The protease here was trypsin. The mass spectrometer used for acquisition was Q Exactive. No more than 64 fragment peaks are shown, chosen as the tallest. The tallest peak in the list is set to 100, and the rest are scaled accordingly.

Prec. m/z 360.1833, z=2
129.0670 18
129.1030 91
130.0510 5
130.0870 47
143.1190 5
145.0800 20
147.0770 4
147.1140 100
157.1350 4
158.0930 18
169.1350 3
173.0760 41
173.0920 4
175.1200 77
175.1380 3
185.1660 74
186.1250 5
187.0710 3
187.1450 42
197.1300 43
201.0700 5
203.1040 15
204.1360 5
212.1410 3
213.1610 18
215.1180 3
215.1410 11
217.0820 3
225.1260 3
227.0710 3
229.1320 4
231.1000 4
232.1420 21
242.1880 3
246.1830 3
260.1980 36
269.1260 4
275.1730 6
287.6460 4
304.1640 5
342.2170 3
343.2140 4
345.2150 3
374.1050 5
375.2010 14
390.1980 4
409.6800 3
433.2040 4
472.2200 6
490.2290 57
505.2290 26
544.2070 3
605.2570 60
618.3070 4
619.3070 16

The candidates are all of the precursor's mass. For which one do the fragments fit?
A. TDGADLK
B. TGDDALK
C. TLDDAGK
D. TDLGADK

Result: C, TLDDAGK. b and y ions matched to peaks: 4 for A, 3 for B, 7 for C and 4 for D.

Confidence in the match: 99%
Peak assignments: y1-H2O = 129.1030 | y1-NH3 = 130.0870 | y1 = 147.1140 | y2-H2O = 186.1250 | a2 = 187.1450 | b2-H2O = 197.1300 | y2 = 204.1360 | b2 = 215.1410 | y3 = 275.1730 | y4 = 390.1980 | y5 = 505.2290 | y6 = 618.3070